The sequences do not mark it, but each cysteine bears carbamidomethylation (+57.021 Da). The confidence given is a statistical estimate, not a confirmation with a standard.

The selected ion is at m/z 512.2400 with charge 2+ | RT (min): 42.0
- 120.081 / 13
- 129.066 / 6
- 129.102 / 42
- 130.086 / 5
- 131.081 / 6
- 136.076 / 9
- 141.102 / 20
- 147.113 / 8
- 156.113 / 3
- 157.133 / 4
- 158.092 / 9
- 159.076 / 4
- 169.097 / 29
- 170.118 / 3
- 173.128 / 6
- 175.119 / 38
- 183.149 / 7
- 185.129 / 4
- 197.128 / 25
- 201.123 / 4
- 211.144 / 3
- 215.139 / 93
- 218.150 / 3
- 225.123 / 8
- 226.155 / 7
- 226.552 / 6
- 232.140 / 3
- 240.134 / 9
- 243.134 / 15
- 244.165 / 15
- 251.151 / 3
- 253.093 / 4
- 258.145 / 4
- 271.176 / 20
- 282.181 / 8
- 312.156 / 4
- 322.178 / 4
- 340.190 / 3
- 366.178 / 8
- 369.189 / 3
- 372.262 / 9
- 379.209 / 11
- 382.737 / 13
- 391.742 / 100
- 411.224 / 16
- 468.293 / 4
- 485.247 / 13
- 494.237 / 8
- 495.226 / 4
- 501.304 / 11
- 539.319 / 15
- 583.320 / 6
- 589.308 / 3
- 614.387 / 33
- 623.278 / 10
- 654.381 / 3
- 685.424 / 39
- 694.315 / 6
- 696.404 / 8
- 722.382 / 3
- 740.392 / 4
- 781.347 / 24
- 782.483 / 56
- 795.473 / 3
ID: EISAEDFGR
ID confidence: 0.99
Modified residues: none | Formula: C43H66N12O17 | Monoisotopic mass: 1022.4669 Da | Mass error: -1.4 ppm | Bond coverage: 7 of 8 | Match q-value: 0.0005 | Organism: Fervidobacterium pennivorans | Precursor neutral mass: 1022.465 Da | Order not shown by the fragments: E1-I2
What each peak is: 175.119 y1, 232.140 y2, 379.209 y3, 494.237 y4, 623.278 y5, 694.315 y6, 781.347 y7, 243.134 b2, 158.092 y1-NH3, 225.123 b2-H2O, 312.156 b3-H2O, 215.139 a2, 120.081 imm F

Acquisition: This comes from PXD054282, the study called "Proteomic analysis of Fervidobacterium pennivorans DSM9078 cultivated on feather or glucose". The sample comes from Fervidobacterium pennivorans DSM 9078. Proteins were proteolysed with trypsin. Instrument: Orbitrap Exploris 480.